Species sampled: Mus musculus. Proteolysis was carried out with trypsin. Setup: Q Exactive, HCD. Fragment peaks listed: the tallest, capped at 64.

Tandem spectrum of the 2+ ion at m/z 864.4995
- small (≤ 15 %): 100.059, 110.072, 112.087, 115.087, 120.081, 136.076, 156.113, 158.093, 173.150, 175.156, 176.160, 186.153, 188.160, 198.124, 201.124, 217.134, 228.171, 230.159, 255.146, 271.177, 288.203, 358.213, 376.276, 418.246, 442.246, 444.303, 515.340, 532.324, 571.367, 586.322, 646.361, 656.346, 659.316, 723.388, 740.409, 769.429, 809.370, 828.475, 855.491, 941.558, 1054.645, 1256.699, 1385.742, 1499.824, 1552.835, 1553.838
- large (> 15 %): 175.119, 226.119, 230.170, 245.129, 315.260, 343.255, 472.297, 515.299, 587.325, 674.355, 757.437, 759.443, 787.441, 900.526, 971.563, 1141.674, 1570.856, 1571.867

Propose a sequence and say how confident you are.
[TMT6plex]-LEDSLLAPQPFLR
Chance of being right: 99%

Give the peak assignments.
imm(R-NH3) 112.087, imm(F) 120.081, y1-NH3 158.093, y1 175.119, internal-PQ-CO 198.124, internal-SL 201.124, internal-PF-CO 217.134, internal-PQ 226.119, intact tag 230.170, internal-PF 245.129, y2-NH3 271.177, y2 288.203, a1 315.260, b1 343.255, internal-PFL 358.213, y3-NH3 418.246, a2 444.303, b2 472.297, y4-NH3 515.299, y4 532.324, b3 587.325, a4 646.361, b4-H2O 656.346, b4 674.355, y6-NH3 740.409, y6 757.437, a5 759.443, b5-H2O 769.429, b5 787.441, y7 828.475, parent-H2O²⁺ 855.491, b6 900.526, y8 941.558, b7 971.563, y9 1054.645, y10 1141.674, y11 1256.699, y12 1385.742

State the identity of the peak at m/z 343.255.
Ion: b1. m/z: 343.255. Corresponds to the first residue (L), charge 1+.

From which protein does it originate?
Leucine-rich HEV glycoprotein (Lrg1, Q91XL1), residues 220 to 232.